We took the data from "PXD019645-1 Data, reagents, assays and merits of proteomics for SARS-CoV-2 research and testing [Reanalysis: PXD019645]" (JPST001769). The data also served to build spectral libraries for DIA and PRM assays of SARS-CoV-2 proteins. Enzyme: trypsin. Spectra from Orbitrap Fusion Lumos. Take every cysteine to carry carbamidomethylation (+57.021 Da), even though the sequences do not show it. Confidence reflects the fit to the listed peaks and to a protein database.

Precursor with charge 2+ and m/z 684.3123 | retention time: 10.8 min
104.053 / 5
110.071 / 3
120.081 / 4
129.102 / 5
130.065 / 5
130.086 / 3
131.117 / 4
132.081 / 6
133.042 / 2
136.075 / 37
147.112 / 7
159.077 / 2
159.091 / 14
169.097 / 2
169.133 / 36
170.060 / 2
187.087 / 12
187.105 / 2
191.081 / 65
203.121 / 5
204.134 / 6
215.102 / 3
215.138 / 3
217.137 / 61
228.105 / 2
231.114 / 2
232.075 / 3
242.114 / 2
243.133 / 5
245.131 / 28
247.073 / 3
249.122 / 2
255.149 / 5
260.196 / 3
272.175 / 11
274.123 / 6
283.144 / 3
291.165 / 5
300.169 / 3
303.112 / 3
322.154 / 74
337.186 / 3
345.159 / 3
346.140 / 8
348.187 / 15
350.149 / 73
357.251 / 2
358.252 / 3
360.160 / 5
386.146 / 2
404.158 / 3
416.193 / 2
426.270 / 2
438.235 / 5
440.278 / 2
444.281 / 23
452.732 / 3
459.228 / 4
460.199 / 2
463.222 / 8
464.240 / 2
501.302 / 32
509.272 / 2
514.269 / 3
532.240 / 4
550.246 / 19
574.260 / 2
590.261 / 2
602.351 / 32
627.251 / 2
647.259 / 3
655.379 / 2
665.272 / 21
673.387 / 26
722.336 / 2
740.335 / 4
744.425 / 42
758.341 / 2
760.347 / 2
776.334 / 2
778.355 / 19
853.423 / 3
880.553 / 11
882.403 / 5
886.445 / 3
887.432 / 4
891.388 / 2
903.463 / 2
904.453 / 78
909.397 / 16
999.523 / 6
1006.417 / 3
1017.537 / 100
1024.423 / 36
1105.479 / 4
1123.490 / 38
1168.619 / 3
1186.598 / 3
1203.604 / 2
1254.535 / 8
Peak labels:
* 147.11 = y1
* 204.13 = y2
* 291.17 = y3
* 348.19 = y4
* 550.25 = y6
* 665.27 = y7
* 778.36 = y8
* 909.40 = y9
* 1024.42 = y10
* 1123.49 = y11
* 1254.54 = y12
* 245.13 = b2
* 459.23 = b4
* 590.26 = b5
* 129.10 = y1-18
* 130.09 = y1-17
* 187.11 = y2-17
* 532.24 = y6-18
* 647.26 = y7-18
* 760.35 = y8-18
* 891.39 = y9-18
* 1006.42 = y10-18
* 1105.48 = y11-18
* 217.14 = a2
* 346.14 = internal-MVD
* 360.16 = internal-DML
* 104.05 = imm. M
Possible sequences:
1) IMVDMLDSDGSGK (0.99)
Modifications: none
Precursor mass error: -0.6 ppm
Matched intensity: 28%
Bonds covered: 11 of 12
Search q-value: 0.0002
Observed mass: 1366.610 Da